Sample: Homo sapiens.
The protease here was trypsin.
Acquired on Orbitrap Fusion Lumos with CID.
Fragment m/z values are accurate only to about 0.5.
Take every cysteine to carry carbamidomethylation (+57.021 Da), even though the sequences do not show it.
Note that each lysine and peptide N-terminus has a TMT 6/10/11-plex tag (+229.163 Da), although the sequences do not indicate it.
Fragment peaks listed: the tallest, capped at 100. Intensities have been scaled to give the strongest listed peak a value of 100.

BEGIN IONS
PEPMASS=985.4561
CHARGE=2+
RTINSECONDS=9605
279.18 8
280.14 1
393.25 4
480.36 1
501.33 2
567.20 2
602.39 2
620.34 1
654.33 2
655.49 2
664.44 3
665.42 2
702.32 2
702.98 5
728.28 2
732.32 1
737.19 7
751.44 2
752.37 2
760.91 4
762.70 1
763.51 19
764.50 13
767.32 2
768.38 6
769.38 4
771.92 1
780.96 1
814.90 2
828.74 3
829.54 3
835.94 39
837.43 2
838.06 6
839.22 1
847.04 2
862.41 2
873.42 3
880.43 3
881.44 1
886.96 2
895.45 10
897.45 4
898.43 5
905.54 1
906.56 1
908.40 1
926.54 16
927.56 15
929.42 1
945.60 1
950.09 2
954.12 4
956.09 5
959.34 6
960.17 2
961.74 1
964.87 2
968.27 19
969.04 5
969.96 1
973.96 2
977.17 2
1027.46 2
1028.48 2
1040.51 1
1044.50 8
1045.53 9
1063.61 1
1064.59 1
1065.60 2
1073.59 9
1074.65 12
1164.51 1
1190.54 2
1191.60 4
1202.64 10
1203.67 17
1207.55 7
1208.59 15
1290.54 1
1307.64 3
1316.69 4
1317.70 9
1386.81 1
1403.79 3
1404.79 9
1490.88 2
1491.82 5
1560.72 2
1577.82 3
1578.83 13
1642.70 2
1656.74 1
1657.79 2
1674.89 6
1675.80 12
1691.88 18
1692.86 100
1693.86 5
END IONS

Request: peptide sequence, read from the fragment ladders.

In neutral form, the 2+ precursor at m/z 985.4561 has a mass of 1968.898 Da.

y series (read from the C-terminus; start 19.018, water plus a proton):
y2 279.18: +260.16 = a gap that could be E + M, or F + L/I, or L/I + M(+15.99), or P + Y
y3 393.25: +114.07 = N
y5 567.20: +173.95 = tentatively S + S
y6 654.33: +87.13 = S
y7 768.38: +114.05 = N
y8 897.45: +129.07 = E
y9 1044.50: +147.05 = F
y10 1207.55: +163.05 = Y
MH+ exceeds the last y ion by 762.35, corresponding to an unread stretch

b ions in order from the N-terminus, measured from a proton (1.007):
b ion 501.33: +500.32 = a gap that could be D + R, after taking off the terminal +229.16
b ion 664.44: +163.11 = Y
b ion 763.51: +99.07 = V
b ion 926.54: +163.03 = Y
b ion 1073.59: +147.05 = F
b ion 1202.64: +129.05 = E
b ion 1316.69: +114.05 = N
b ion 1403.79: +87.10 = S
b ion 1577.82: +174.03 = tentatively S + S
b ion 1691.88: +114.06 = N
From the final b ion to the full peptide (MH+, water subtracted): 260.01 = a gap that could be E + M, or F + L/I, or L/I + M(+15.99), or P + Y

The steps fix [500.32 Da]YVYFENS[174.03 Da]N[260.16 Da], where a mass stands for residues that they leave open.

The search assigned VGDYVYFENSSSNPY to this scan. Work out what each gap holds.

500.32 = (tmt)-VGD (calculated 500.280)
174.03 = SS (calculated 174.064)
260.16 = PY (calculated 260.116)
Its calculated mass is 1968.894 Da, and the precursor gives 1968.898.

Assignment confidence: almost certain
Labelled peaks:
279.18,y2
393.25,y3
501.33,b3
567.20,y5
654.33,y6
664.44,b4
751.44,y7-NH3
763.51,b5
768.38,y7
880.43,y8-NH3
881.44,y8-NH3 13C
897.45,y8
926.54,b6
1027.46,y9-NH3
1028.48,y9-NH3 13C
1044.50,y9
1045.53,a7
1073.59,b7
1190.54,y10-NH3
1202.64,b8
1207.55,y10
1316.69,b9
1403.79,b10
1560.72,b12-NH3
1577.82,b12
1674.89,b13-NH3
1691.88,b13